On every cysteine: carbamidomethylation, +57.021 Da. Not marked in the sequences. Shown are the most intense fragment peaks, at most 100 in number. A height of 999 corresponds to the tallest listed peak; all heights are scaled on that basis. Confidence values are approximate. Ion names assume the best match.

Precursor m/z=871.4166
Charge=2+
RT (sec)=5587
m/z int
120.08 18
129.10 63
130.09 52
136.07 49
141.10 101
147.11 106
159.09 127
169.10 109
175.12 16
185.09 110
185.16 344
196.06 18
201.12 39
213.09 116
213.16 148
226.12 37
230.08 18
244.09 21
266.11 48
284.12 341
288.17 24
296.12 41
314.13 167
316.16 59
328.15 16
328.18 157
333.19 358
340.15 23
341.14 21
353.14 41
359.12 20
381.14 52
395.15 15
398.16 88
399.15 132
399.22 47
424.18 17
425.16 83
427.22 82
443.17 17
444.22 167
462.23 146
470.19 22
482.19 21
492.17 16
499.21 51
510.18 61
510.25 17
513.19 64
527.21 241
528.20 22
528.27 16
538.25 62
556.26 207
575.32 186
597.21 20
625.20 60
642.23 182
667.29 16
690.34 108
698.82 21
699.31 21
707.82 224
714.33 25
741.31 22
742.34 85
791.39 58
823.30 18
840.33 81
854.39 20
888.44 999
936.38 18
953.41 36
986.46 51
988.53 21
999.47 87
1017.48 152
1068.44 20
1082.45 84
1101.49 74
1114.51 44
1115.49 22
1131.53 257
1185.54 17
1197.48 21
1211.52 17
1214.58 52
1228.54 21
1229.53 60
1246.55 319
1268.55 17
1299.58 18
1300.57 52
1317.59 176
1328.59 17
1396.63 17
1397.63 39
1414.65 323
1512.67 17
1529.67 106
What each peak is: {"y1 +K": 147.11, "y2 +W": 333.19, "y3 +E": 462.23, "y4 +I": 575.32, "y5 +D": 690.34, "y6 +T": 791.39, "y7 +P": 888.44, "y8 +E": 1017.48, "y9 +N": 1131.53, "y10 +D": 1246.55, "y11 +A": 1317.59, "y12 +P": 1414.65, "y12²⁺": 707.82, "y13 +D": 1529.67, "b2 +LV": 213.16, "b3 +D": 328.18, "b8": 854.39, "y1-H2O": 129.10, "y1-NH3": 130.09, "y2-NH3": 316.16, "y3-H2O": 444.22, "y8-H2O": 999.47, "y9-NH3": 1114.51, "y10-H2O": 1228.54, "y10-NH3": 1229.53, "y11-H2O": 1299.58, "y11-NH3": 1300.57, "y12-H2O": 1396.63, "y12-H2O²⁺": 698.82, "y12-NH3²⁺": 699.31, "a2": 185.16, "internal-PA-CO": 141.10, "internal-PA": 169.10, "internal-DP-CO": 185.09, "internal-DP": 213.09, "internal-DN": 230.08, "internal-NE": 244.09, "internal-DPA": 284.12, "internal-PTD-H2O": 296.12, "internal-PTD": 314.13, "internal-EPT": 328.15, "internal-NEP": 341.14, "internal-DNE": 359.12, "internal-PADN": 398.16, "internal-DPAD": 399.15, "internal-PTDI": 427.22, "internal-EPTD": 443.17, "internal-PADNE": 527.21, "internal-PTDIE": 556.26, "internal-PTDIEW": 742.34, "imm W": 159.09}
Best match: LVDPADNEPTDIEWK
Match confidence: confident, 99%
PTMs: none
Formula: C77H116N18O28
Monoisotopic mass: 1740.8206 Da
Error: -1.1 ppm
Share of listed intensity explained: 79%
Backbone bonds with an ion: 13 of 14
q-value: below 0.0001
Precursor neutral mass: 1740.819 Da

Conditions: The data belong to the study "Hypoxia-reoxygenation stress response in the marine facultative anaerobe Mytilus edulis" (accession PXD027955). The sample originates from Mytilus edulis. Sample conditions: material: digestive gland mitochondria; extract: phosphoprotein enrichment; treatment: normoxic control. Proteolysis was carried out with trypsin. Measurements were performed with Q Exactive as the instrument.